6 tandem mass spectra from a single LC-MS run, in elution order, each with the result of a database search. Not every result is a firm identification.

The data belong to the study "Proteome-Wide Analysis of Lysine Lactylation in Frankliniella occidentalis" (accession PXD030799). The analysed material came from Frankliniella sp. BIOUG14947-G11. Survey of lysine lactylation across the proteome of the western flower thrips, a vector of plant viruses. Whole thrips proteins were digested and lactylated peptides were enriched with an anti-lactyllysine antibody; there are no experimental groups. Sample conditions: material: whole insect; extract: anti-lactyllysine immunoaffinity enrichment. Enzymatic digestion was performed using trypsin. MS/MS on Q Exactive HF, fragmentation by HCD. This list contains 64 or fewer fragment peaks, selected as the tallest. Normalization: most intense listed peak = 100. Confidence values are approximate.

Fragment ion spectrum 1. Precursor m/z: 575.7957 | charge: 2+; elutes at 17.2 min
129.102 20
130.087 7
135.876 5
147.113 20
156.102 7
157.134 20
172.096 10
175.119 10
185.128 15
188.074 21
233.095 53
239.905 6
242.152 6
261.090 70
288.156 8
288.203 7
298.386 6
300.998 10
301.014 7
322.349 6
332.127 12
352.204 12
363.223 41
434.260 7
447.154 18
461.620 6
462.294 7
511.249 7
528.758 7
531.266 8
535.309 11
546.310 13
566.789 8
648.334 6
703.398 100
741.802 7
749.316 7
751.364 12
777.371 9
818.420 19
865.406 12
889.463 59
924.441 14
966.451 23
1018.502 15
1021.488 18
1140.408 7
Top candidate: KPFEGSSELR as its M+1 isotope
Probability correct: 90%
Modified residues: none
Chemical formula: C50H80N14O17
Bond coverage: 6 of 9
Precursor neutral mass: 1149.577 Da (M+1 peak)
Interpreted peaks:
- 175.12: y1
- 288.20: y2
- 511.25: y9++
- 566.79: parent-NH3++
- 648.33: y6
- 777.37: y7
- 924.44: y8
- 1021.49: y9

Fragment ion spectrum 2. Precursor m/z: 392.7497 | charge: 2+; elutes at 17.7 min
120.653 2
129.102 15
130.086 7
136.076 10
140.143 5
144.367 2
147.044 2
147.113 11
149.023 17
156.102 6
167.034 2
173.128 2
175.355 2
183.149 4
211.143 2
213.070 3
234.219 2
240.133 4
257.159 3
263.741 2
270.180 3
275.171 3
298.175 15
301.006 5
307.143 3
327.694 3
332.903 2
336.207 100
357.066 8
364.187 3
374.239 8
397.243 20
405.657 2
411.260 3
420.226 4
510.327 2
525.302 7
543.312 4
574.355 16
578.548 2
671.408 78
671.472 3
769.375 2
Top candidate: IPVK(+72.02)GAK
Probability correct: 75%
Not ruled out: IPK(+72.02)VGAK, probability 10%
The order of two neighbouring residues is in doubt.
Precursor neutral mass: 783.485 Da
Interpreted peaks for the first candidate:
- 129.10: y1-H2O
- 130.09: y1-NH3
- 147.11: y1
- 183.15: a2
- 211.14: b2
- 257.16: y3-H2O
- 275.17: y3
- 327.69: y6-NH3++
- 336.21: y6++
- 397.24: internal PVK(+72.02)
- 510.33: b4
- 525.30: internal PVK(+72.02)GA
- 574.36: y5
- 671.41: y6

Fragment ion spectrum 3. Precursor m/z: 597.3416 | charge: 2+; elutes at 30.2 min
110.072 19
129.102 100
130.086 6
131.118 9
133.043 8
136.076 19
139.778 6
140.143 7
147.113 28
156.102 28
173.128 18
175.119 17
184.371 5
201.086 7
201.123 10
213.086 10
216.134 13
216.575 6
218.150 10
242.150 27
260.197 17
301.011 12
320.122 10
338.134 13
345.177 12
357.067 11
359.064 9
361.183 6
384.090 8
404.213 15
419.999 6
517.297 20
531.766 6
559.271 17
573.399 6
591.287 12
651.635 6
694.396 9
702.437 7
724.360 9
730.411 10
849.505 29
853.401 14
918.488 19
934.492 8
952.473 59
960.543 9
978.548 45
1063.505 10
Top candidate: SKEFEK(+72.02)IIK
Probability correct: 90%
Modified residues: lactylation on K6
Chemical formula: C55H92N12O17
Error: -1.4 ppm
Bond coverage: 6 of 8
Precursor neutral mass: 1192.669 Da
Interpreted peaks:
- 129.10: y1-H2O
- 130.09: y1-NH3
- 147.11: y1
- 216.13: b2
- 260.20: y2
- 345.18: b3
- 573.40: y4
- 702.44: y5
- 849.51: y6
- 934.49: b7
- 960.54: y7-H2O
- 978.55: y7

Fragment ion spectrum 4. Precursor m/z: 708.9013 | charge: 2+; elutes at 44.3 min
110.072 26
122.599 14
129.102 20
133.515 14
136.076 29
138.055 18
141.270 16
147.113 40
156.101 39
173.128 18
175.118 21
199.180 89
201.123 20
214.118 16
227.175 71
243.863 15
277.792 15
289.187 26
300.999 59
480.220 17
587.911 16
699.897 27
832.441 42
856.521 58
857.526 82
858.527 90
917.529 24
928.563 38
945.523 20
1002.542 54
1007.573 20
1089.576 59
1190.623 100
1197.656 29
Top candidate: LLTSGLDEK(+72.02)VAAK
Probability correct: 45%
Not ruled out: LITSGLDEK(+72.02)VAAK, probability 45%
I/L variants: identical fragment masses.
Precursor neutral mass: 1415.788 Da
Interpreted peaks for the first candidate:
- 129.10: y1-H2O
- 147.11: y1
- 199.18: a2
- 201.12: y2-NH3
- 227.18: b2
- 289.19: y3
- 699.90: parent-H2O++
- 832.44: y7
- 945.52: y8
- 1002.54: y9
- 1089.58: y10
- 1190.62: y11

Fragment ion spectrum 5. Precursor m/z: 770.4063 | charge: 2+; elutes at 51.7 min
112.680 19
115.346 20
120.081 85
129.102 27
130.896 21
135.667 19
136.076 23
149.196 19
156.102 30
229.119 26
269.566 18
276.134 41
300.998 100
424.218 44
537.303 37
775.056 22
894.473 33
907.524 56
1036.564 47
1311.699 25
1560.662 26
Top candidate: LDFQEGK(+72.02)IIYNK
Probability correct: 40%
Precursor neutral mass: 1538.798 Da
Interpreted peaks:
- 120.08: immonium F
- 129.10: y1-H2O
- 136.08: immonium Y
- 229.12: b2
- 276.13: internal FQ
- 424.22: y3
- 537.30: y4
- 907.52: y7
- 1036.56: y8
- 1311.70: y10

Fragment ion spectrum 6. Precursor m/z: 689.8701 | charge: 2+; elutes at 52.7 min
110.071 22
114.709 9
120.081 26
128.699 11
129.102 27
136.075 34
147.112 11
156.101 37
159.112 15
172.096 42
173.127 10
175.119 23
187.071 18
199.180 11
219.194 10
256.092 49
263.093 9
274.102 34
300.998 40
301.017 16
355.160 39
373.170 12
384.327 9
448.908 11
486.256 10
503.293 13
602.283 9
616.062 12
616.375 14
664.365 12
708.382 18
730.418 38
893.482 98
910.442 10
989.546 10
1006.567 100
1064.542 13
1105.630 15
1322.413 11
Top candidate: DASVLYNLK(+72.02)QR
Probability correct: 90%
Modified residues: lactylation on K9
Chemical formula: C60H99N17O20
Error: +0.3 ppm
Bond coverage: 8 of 10
Precursor neutral mass: 1377.726 Da
Peptide ends: one end was not made by the enzyme
Interpreted peaks:
- 136.08: immonium Y
- 175.12: y1
- 187.07: b2
- 256.09: b3-H2O
- 274.10: b3
- 355.16: b4-H2O
- 373.17: b4
- 486.26: b5
- 503.29: y3
- 616.38: y4
- 730.42: y5
- 893.48: y6
- 989.55: y7-NH3
- 1006.57: y7
- 1105.63: y8